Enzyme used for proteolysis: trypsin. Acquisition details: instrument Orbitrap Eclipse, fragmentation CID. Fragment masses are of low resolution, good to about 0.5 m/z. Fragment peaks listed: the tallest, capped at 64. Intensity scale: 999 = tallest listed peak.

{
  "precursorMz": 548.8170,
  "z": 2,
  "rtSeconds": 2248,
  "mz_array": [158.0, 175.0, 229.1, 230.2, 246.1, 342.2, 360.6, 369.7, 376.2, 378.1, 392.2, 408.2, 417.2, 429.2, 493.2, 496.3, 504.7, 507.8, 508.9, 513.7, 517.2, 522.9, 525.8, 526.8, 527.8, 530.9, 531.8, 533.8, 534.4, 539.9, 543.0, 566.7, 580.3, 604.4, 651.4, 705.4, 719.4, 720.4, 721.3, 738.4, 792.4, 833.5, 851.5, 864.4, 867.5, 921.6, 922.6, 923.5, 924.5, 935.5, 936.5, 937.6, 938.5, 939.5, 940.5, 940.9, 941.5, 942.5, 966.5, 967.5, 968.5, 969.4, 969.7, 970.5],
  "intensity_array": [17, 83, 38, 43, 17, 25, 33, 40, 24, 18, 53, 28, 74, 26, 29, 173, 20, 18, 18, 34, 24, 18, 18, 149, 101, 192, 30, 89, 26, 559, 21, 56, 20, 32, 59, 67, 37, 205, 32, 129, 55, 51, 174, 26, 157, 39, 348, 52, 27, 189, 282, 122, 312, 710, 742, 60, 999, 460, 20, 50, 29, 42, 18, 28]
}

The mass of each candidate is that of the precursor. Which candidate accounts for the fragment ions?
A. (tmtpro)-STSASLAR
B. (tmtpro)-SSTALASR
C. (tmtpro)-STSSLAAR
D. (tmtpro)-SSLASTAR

A, sequence (tmtpro)-STSASLAR.

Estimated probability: 99%
Fragment annotation:
- 175.0: y1
- 229.1: y2-NH3
- 246.1: y2
- 342.2: y3-NH3
- 392.2: b1
- 429.2: y4-NH3
- 493.2: b2
- 539.9: precursor-H2O++
- 580.3: b3
- 604.4: y6
- 651.4: b4
- 705.4: y7
- 720.4: b5-H2O
- 721.3: b5-H2O iso1
- 738.4: b5
- 833.5: b6-H2O
- 851.5: b6
- 922.6: b7
- 923.5: b7 iso1